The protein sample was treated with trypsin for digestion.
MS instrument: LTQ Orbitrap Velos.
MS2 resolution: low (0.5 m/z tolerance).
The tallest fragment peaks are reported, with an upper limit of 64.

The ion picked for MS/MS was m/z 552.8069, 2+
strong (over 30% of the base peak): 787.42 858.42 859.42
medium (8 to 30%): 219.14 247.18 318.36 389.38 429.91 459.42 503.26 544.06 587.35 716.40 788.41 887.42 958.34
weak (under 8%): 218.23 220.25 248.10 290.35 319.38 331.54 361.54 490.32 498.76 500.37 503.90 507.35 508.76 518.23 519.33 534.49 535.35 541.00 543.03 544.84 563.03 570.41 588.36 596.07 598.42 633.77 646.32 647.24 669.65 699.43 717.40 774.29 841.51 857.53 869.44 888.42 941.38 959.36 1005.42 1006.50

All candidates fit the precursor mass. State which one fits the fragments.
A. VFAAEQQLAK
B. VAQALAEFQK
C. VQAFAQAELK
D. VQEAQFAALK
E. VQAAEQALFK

(A)

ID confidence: 0.99
Explained peaks:
218.23 y2
459.42 y4
587.35 y5
716.40 y6
787.42 y7
858.42 y8
429.91 y8^2
503.26 y9^2
247.18 b2
318.36 b3
389.38 b4
518.23 b5
646.32 b6
774.29 b7
887.42 b8
219.14 a2
490.32 a5
544.06 precursor-18^2
519.33 b5+i
588.36 y5+i
647.24 b6+i
717.40 y6+i
788.41 y7+i
859.42 y8+i
888.42 b8+i